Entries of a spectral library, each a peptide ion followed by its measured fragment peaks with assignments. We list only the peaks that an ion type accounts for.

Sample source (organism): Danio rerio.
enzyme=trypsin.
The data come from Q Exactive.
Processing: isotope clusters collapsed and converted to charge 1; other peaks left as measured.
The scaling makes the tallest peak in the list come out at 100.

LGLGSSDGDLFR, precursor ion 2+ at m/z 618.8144
ion at 120.081, 100.0 <F immonium>
ion at 143.118, 21.2 <a2>
ion at 171.112, 29.2 <b2>
ion at 175.119, 31.1 <y1>
ion at 228.135, 15.0 <int. GLG>
ion at 322.188, 5.9 <y2>
ion at 435.271, 11.2 <y3>
ion at 607.319, 33.5 <y5>
ion at 722.352, 8.1 <y6>
ion at 809.374, 26.8 <y7>
ion at 896.404, 17.8 <y8>
ion at 953.431, 90.3 <y9>
ion at 1066.512, 7.0 <y10>
ion at 1123.538, 25.4 <y11>
Probability: 0.99

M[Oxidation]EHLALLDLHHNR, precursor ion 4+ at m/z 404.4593
ion at 110.072, 96.4 <H immonium>
ion at 175.119, 31.6 <y1>
ion at 213.087, 7.5 <b2-CH4SO>
ion at 213.614, 10.8 <y3++>
ion at 289.162, 21.0 <y2>
ion at 342.202, 7.4 <int. LLD>
ion at 350.146, 30.9 <b3-CH4SO>
ion at 414.145, 10.9 <b3>
ion at 426.221, 84.4 <y3>
ion at 534.266, 8.1 <b5-CH4SO>
ion at 563.279, 100.0 <y4>
ion at 676.363, 63.9 <y5>
ion at 791.389, 67.9 <y6>
ion at 904.474, 61.4 <y7>
ion at 1017.559, 18.9 <y8>
Probability: 0.99

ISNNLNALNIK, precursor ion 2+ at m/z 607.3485
ion at 129.102, 27.7 <y1-H2O>
ion at 130.086, 21.9 <y1-NH3>
ion at 147.113, 54.7 <y1>
ion at 173.129, 38.5 <a2>
ion at 183.113, 14.4 <b2-H2O>
ion at 184.071, 11.1 <int. SN-H2O>
ion at 186.087, 7.4 <int. NA>
ion at 200.139, 11.9 <int. NL-CO>
ion at 201.123, 36.4 <b2>
ion at 202.082, 29.3 <int. SN>
ion at 228.133, 21.2 <int. NL>
ion at 229.094, 29.4 <int. NN>
ion at 260.197, 20.2 <y2>
ion at 297.157, 8.6 <b3-H2O>
ion at 299.170, 20.4 <int. LNA>
ion at 315.167, 7.9 <b3>
ion at 316.124, 8.4 <int. SNN>
ion at 342.177, 11.4 <int. NNL>
ion at 357.211, 11.5 <y3-NH3>
ion at 374.239, 49.4 <y3>
ion at 412.183, 14.0 <b4-NH3>
ion at 413.212, 20.4 <int. NLNA>
ion at 429.209, 20.5 <b4>
ion at 487.322, 32.9 <y4>
ion at 558.360, 39.2 <y5>
ion at 672.402, 100.0 <y6>
ion at 785.484, 41.6 <y7>
ion at 899.531, 38.6 <y8>
ion at 1013.568, 21.2 <y9>
ion at 1083.568, 12.8 <y10-NH3>
ion at 1100.608, 35.1 <y10>
Probability: 0.99

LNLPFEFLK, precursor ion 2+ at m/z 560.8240
ion at 120.081, 24.3 <F immonium>
ion at 129.102, 18.7 <y1-H2O>
ion at 130.086, 7.3 <y1-NH3>
ion at 147.113, 17.2 <y1>
ion at 183.149, 3.6 <int. LP-CO>
ion at 200.139, 16.1 <a2>
ion at 211.108, 20.2 <b2-NH3>
ion at 211.143, 1.8 <int. LP>
ion at 217.134, 7.4 <int. PF-CO>
ion at 228.134, 100.0 <b2>
ion at 245.128, 15.1 <int. PF>
ion at 260.197, 5.3 <y2>
ion at 277.118, 5.5 <int. FE>
ion at 341.218, 6.1 <b3>
ion at 374.170, 21.5 <int. PFE>
ion at 407.266, 11.5 <y3>
ion at 424.185, 3.2 <int. FEF>
ion at 521.236, 23.3 <int. PFEF>
ion at 536.305, 4.5 <y4>
ion at 634.320, 10.7 <int. PFEFL>
ion at 683.375, 9.7 <y5>
ion at 780.428, 88.4 <y6>
ion at 893.509, 22.3 <y7>
ion at 990.523, 3.4 <y8-NH3>
ion at 991.526, 3.4 <y8-NH3 isotope>
ion at 1007.548, 5.2 <y8>
Probability: 0.99

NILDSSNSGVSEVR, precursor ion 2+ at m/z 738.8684
ion at 102.055, 2.9 <E immonium>
ion at 175.119, 10.4 <y1>
ion at 200.139, 100.0 <a2>
ion at 201.124, 4.2 <int. LD-CO>
ion at 228.134, 45.6 <b2>
ion at 229.117, 2.9 <int. LD>
ion at 274.187, 11.8 <y2>
ion at 298.139, 3.6 <int. LDS-H2O>
ion at 316.151, 2.3 <int. LDS>
ion at 341.217, 8.2 <b3>
ion at 403.229, 1.8 <y3>
ion at 490.260, 9.1 <y4>
ion at 646.349, 7.3 <y6>
ion at 733.383, 9.0 <y7>
ion at 847.433, 8.8 <y8>
ion at 934.458, 13.7 <y9>
ion at 1021.488, 31.0 <y10>
ion at 1119.493, 2.9 <y11-NH3>
ion at 1136.515, 50.1 <y11>
ion at 1231.580, 3.7 <y12-H2O>
ion at 1249.599, 50.6 <y12>
Probability: 0.99

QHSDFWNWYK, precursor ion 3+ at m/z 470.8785
ion at 101.071, 3.8 <a1>
ion at 110.071, 14.2 <H immonium>
ion at 120.081, 71.3 <F immonium>
ion at 129.102, 12.3 <y1-H2O>
ion at 130.086, 12.6 <y1-NH3>
ion at 136.076, 24.6 <Y immonium>
ion at 147.113, 17.3 <y1>
ion at 159.092, 100.0 <W immonium>
ion at 248.113, 9.3 <b2-H2O>
ion at 249.098, 16.5 <b2-NH3>
ion at 266.125, 5.9 <b2>
ion at 273.135, 8.4 <int. WN-CO>
ion at 301.129, 11.6 <int. WN>
ion at 310.176, 23.8 <y2>
ion at 336.131, 4.0 <b3-NH3>
ion at 450.172, 16.0 <b4-H2O>
ion at 451.158, 23.7 <b4-NH3>
ion at 464.193, 2.9 <int. NWY>
ion at 468.178, 4.8 <b4>
ion at 496.253, 7.9 <y3>
ion at 593.269, 5.8 <y4-NH3>
ion at 597.240, 6.8 <b5-H2O>
ion at 598.232, 5.2 <b5-NH3>
ion at 610.298, 21.6 <y4>
ion at 615.253, 8.6 <b5>
ion at 796.373, 4.1 <y5>
Probability: 0.99